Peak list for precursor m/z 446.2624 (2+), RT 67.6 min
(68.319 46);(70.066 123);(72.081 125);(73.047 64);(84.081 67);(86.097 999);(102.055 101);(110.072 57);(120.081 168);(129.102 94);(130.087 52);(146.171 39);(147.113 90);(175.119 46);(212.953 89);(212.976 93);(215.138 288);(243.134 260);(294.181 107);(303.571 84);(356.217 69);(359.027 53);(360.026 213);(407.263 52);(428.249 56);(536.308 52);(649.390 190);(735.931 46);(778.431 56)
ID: LEIELFK [almost certain]
Modified residues: none; Chemical formula: C43H70N8O12; Monoisotopic mass: 890.5113 Da; Precursor mass error: -1.2 ppm; Share of listed intensity explained: 70%; From protein: Vascular cell adhesion protein 1 (VCAM1, A7MBB0); Protein positions: 437-443; Measured neutral mass: 890.510 Da; Order not shown by the fragments: none
Assigned peaks:
(68.319 46) = ?;(70.066 123) = ?;(72.081 125) = ?;(73.047 64) = ?;(84.081 67) = immonium K-NH3;(86.097 999) = immonium L/I;(102.055 101) = immonium E;(110.072 57) = ?;(120.081 168) = immonium F;(129.102 94) = y1-H2O+;(130.087 52) = y1-NH3+;(146.171 39) = ?;(147.113 90) = y1+;(175.119 46) = ?;(212.953 89) = ?;(212.976 93) = ?;(215.138 288) = a2+;(243.134 260) = b2+;(294.181 107) = y2+;(303.571 84) = ?;(356.217 69) = b3+;(359.027 53) = ?;(360.026 213) = ?;(407.263 52) = y3+;(428.249 56) = ?;(536.308 52) = y4+;(649.390 190) = y5+;(735.931 46) = ?;(778.431 56) = y6+

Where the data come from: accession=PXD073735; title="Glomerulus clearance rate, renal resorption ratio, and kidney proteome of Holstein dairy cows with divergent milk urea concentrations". The material is from Bos taurus. Experimental condition: strain: German Holstein; material: kidney cortex and medulla; medium: total mixed ration, 15% crude protein. enzyme=trypsin. Spectrometer: Q Exactive HF.